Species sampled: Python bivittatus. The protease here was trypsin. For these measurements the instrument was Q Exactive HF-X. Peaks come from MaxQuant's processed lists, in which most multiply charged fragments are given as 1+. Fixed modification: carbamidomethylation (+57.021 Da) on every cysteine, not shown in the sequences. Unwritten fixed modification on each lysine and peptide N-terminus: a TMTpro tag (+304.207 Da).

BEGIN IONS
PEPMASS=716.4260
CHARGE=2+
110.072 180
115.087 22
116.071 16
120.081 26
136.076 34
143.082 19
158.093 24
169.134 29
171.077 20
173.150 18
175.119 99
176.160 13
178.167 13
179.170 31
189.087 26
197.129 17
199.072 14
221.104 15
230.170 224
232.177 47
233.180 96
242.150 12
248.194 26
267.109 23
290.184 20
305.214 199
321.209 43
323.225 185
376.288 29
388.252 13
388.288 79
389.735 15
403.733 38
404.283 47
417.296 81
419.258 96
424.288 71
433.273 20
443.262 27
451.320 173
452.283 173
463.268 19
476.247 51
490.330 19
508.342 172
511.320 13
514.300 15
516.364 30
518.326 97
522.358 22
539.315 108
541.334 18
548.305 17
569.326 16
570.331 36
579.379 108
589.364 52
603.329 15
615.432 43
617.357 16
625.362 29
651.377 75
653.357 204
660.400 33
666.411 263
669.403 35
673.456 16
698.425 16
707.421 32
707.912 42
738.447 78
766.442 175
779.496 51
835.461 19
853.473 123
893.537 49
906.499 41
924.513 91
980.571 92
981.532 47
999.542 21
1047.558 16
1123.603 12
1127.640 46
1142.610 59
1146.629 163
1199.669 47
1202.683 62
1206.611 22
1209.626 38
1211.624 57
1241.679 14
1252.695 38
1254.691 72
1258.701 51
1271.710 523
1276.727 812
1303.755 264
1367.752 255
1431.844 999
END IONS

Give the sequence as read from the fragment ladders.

The 2+ precursor ion, m/z 716.4260, has neutral mass 1430.837 Da.

From a start of water plus a proton (19.018), the y ions read from the C-terminal end:
y1 451.320: +432.302 = K(+304.21)
y2 508.342: +57.022 = G
y3 579.379: +71.037 = A
y4 666.411: +87.032 = S
y5 779.496: +113.085 = L/I
y6 893.537: +114.041 = N
y7 980.571: +87.034 = S
Last y -> MH+ (whole peptide): 451.27 = F with the terminal +304.21

The b ions, taken from the N-terminus, build up from a proton (1.007):
b1 452.283: +451.276 = F with the terminal +304.21
b2 539.315: +87.032 = S
b3 653.357: +114.042 = N
b4 766.442: +113.085 = L/I
b5 853.473: +87.031 = S
b6 924.513: +71.040 = A
b7 981.532: +57.019 = G
Last b ion to whole peptide (MH+, less water): 432.30 = K(+304.21)

This spectrum was matched to FSNISAGK, which has a computed mass of 1430.838 Da. The ladders do not distinguish L from I.

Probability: 0.99
Interpreted peaks:
  120.081 imm. F
  305.214 cleaved tag
  424.288 a1
  451.320 y1
  452.283 b1
  490.330 y2-H2O
  508.342 y2
  511.320 a2
  539.315 b2
  579.379 y3
  625.362 a3
  653.357 b3
  666.411 y4
  707.421 prec-H2O 2+
  707.912 prec-NH3 2+
  738.447 a4
  766.442 b4
  779.496 y5
  835.461 b5-H2O
  853.473 b5
  893.537 y6
  906.499 b6-H2O
  924.513 b6
  980.571 y7
  981.532 b7
  1431.844 prec